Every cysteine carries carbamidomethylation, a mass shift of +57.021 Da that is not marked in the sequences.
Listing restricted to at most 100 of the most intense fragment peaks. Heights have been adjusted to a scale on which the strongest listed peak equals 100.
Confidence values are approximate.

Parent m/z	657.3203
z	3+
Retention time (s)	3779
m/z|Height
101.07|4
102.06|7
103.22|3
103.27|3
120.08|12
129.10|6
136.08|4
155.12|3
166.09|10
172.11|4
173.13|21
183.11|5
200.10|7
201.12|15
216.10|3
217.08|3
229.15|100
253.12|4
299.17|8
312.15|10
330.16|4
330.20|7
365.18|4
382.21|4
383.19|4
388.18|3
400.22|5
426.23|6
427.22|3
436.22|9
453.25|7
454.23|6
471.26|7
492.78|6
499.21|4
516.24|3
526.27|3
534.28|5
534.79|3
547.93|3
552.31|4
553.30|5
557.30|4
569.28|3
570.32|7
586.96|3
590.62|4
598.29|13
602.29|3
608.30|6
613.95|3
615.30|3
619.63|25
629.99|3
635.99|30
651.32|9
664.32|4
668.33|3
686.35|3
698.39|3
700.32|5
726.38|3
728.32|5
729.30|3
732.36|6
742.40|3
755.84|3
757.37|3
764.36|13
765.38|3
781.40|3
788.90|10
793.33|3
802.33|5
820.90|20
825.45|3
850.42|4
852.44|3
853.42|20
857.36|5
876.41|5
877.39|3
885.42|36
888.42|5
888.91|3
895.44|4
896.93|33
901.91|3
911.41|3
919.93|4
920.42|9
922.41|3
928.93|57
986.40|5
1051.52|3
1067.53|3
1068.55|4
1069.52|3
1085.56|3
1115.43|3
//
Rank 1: LSELQRKEEEMRQM(ox)F
Reliability: 0.60
Other candidates: LSELQRKEEEM(ox)RQMF (0.35)
The peaks do not settle the modification site.
Measured neutral mass: 1968.939 Da
Labelled peaks (top candidate): y14²⁺ (928.93), y13²⁺ (885.42), y14-CH4SO²⁺ (896.93), prec-CH4SO³⁺ (635.99), y14³⁺ (619.63), a2 (173.13), y13-CH4SO²⁺ (853.42), y12²⁺ (820.90), b2 (201.12), y11²⁺ (764.36), imm(F) (120.08), y12-CH4SO²⁺ (788.90), b3-H2O (312.15), y1 (166.09), prec-H2O³⁺ (651.32), y14-NH3²⁺ (920.42), imm(E) (102.06), y11-CH4SO²⁺ (732.36), b8²⁺ (492.78), b5-H2O (553.30), b2-H2O (183.11), y6 (857.36), y10²⁺ (700.32), y5 (728.32), y7 (986.40), y13-H2O²⁺ (876.41), y13³⁺ (590.62), b3 (330.16), imm(Q) (101.07), b9²⁺ (557.30), y5-CH4SO (664.32), y14-H2O²⁺ (919.93), y7-CH4SO (922.41), y10-CH4SO²⁺ (668.33), y11-NH3²⁺ (755.84)
Likely co-fragmented peptide: QAVTAVQTANTPL, 2+, precursor 657.36. Ions: b2 (200.10), y2 (229.15), b3 (299.17), y3 (330.20), b4 (400.22), b5 (471.26), b6 (570.32), b7 (698.39), b11 (1085.56)

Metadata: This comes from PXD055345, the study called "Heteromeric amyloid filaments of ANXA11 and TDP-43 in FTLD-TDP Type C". Organism of origin: Homo sapiens. The sample: material: prefrontal cortex, sarkosyl-insoluble filament extract; clinical group: FTLD-TDP type C; extract: sarkosyl-insoluble, chymotrypsin digest; fraction: 2. Peptides were produced with chymotrypsin as the protease. Spectra were acquired by HCD fragmentation; the instrument was Q Exactive Plus.